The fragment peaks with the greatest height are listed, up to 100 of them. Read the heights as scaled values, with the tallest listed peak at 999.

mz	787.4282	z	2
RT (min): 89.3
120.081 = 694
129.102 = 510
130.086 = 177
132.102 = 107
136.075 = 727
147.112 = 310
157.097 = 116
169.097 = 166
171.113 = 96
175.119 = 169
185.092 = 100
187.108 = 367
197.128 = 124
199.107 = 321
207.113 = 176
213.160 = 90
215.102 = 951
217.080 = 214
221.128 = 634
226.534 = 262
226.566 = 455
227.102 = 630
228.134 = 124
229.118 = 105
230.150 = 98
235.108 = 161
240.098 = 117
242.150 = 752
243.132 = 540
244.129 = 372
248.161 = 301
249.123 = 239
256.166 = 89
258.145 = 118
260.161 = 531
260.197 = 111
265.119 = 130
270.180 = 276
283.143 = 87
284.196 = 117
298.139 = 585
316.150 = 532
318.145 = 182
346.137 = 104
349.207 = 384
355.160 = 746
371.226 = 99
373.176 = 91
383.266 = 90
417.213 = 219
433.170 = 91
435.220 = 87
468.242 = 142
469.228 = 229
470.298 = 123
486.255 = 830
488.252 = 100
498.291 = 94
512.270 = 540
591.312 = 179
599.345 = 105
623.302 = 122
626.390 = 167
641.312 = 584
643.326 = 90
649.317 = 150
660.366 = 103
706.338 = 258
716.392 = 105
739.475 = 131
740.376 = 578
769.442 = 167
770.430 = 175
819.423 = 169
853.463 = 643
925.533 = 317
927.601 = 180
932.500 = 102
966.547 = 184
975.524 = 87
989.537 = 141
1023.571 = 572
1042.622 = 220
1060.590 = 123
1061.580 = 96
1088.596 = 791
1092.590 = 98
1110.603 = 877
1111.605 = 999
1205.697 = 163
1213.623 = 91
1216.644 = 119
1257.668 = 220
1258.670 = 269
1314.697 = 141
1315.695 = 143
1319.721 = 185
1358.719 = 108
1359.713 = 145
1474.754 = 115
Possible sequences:
1. VGLLDKIDAYPEQL - 99%
PTMs: none
Molecular formula: C72H116N16O23
Calculated mass: 1572.8399 Da
Taxon: Fervidobacterium pennivorans
Peptide ends: one end was not made by the enzyme
Fragment matches:
- 129.102: a_2
- 132.102: y_1
- 136.075: imm. Y
- 157.097: b_2
- 242.150: y_2-H2O
- 243.132: y_2-NH3
- 260.161: y_2
- 270.180: b_3
- 284.196: int. GLL
- 355.160: int. PEQ
- 383.266: b_4
- 468.242: y_4-H2O
- 469.228: y_4-NH3
- 470.298: a_5
- 486.255: y_4
- 498.291: b_5
- 626.390: b_6
- 649.317: y_5
- 739.475: b_7
- 925.533: b_9
- 1088.596: b_10
- 1314.697: b_12
- 1315.695: b_12 iso1

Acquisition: The sample material stems from Fervidobacterium pennivorans DSM 9078. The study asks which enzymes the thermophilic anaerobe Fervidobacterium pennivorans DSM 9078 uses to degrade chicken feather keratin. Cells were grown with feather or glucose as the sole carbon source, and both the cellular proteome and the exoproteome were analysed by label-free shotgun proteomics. Recorded for this sample: strain: DSM 9078; genome: CP003260. enzyme=trypsin. Analysis was carried out on Orbitrap Exploris 480.